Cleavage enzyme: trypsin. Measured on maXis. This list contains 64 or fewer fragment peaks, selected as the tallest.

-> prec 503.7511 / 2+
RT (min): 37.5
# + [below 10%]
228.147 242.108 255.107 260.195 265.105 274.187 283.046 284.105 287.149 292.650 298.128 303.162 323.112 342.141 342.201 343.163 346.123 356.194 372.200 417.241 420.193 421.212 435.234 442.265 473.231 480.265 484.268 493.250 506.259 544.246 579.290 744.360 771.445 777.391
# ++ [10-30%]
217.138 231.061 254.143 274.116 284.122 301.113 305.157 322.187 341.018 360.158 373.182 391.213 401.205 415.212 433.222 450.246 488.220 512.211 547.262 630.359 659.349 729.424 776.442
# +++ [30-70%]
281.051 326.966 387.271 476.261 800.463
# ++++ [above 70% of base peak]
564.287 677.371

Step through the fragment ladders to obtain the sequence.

The precursor appears at m/z 503.7511 with charge 2+; its neutral mass is 1005.488 Da.

With water plus a proton (19.018) as the starting point, the y ladder from the C-terminus reads:
y2 322.187: +303.169 = a gap consistent with F + R
y3 450.246: +128.059 = Q
y4 564.287: +114.041 = N
y5 677.371: +113.084 = L/I
y6 776.442: +99.071 = V
Remaining mass between the last y ion and MH+: 230.05 = possibly D + D

So far the sequence reads [230.05]VLNQ[303.169], with masses in place of the unread parts. L stands for leucine or isoleucine, which have the same mass.

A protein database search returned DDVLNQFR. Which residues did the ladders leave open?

- DD: calculated 230.054, observed 230.05
- FR: calculated 303.170, observed 303.169
Whole peptide: calculated 1005.488 Da, measured 1005.488.

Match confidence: 99%
Peak labels: 231.06 -> b2; 305.16 -> y2-NH3; 322.19 -> y2; 356.19 -> internal LNQ; 433.22 -> y3-NH3; 450.25 -> y3; 547.26 -> y4-NH3; 564.29 -> y4; 677.37 -> y5; 776.44 -> y6